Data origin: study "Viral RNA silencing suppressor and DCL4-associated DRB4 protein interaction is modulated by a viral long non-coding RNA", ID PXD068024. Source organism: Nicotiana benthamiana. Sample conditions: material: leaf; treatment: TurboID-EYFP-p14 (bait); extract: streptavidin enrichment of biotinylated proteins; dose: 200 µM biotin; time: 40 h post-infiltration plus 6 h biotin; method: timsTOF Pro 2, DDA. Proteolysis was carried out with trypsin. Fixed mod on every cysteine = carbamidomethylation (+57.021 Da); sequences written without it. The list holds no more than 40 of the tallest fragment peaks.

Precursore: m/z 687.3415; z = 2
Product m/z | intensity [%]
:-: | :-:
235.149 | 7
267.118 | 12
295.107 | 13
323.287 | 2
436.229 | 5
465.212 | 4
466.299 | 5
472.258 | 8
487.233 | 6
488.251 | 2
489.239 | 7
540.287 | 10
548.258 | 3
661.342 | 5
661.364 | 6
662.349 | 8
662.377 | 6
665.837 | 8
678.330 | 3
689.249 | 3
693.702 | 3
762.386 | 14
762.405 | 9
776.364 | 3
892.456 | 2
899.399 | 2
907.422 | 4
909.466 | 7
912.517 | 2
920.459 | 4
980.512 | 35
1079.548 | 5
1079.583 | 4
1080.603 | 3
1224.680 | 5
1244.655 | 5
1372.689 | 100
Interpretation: MYVAFTGQSIEK (highly likely, 90%)
Elemental formula: C62H96N14O19S
Calculated mass: 1372.6697 Da
Mass error: -0.9 ppm
Backbone bonds with an ion: 5 of 11
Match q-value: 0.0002
Stretches of unproven order: M1-Y2, G7-K12
Fragment ions: a2 (267.118) | b2 (295.107) | b4 (465.212) | y10++ (540.287) | y6 (661.342) | prec-H2O++ (678.330) | y7 (762.405) | y8-NH3 (892.456) | y8 (909.466) | y9 (980.512) | y10 (1079.583)